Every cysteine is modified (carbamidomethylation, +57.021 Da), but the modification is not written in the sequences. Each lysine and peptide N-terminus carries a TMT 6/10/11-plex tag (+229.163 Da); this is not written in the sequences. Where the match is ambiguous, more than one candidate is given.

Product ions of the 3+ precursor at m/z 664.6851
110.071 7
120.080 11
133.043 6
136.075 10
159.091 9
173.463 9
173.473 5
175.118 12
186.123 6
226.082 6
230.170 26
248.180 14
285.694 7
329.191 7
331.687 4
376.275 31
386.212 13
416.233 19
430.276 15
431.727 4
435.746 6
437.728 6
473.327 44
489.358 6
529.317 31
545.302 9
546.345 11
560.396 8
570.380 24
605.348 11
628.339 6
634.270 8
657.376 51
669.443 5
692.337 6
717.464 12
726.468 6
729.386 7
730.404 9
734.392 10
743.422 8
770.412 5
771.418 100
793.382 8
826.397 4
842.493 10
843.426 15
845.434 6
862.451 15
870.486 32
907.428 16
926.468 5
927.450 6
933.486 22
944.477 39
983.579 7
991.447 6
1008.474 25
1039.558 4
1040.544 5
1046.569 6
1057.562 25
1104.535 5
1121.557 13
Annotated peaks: {"y2": 473.327, "y1": 376.275, "tag ion": 230.170, "y3": 570.380, "b6": 933.486, "b5": 862.451, "b3": 605.348, "imm(F)": 120.080, "b4": 734.392, "y4": 730.404, "y3^2": 285.694, "y5": 845.434, "b7": 1046.569, "imm(C(cam))": 133.043}
Putative IDs:
- DLFEQAITDCPPK (almost certain, 99%)
Precursor mass error: -5.3 ppm
Share of listed intensity explained: 26%
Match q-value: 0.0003
Protein: Pre-mRNA-splicing factor SYF1 (CTHT_0033880, G0S620)
Position in protein: 584-596
Species: Chaetomium thermophilum
Measured neutral mass: 1991.033 Da
Further peaks fit a co-eluting peptide: ADLQNVLTNTM[Oxidation]DAALR, 3+, precursor 664.35. Ions: y1 175.118, b2 416.233, y4 430.276, b3 529.317, y5 545.302, b4 657.376, y6 692.337, b5 771.418, y7 793.382, b6 870.486, y8 907.428, y9 1008.474, y10 1121.557

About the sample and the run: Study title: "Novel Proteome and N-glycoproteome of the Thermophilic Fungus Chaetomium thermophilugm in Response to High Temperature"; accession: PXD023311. The sample analysed here came from Thermochaetoides thermophila. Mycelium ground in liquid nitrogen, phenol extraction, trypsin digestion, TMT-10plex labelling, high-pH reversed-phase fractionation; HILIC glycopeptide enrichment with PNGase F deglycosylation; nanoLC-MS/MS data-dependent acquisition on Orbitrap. Sample details: strain: CGMCC 3.17990; material: mycelium; medium: CCM medium; time: 3 days growth; temperature: 30, 50 and 55 °C mixed in one TMT set; fraction: 13. The protein sample was treated with trypsin for digestion. The measurements used Q Exactive Plus as the mass spectrometer and HCD for fragmentation.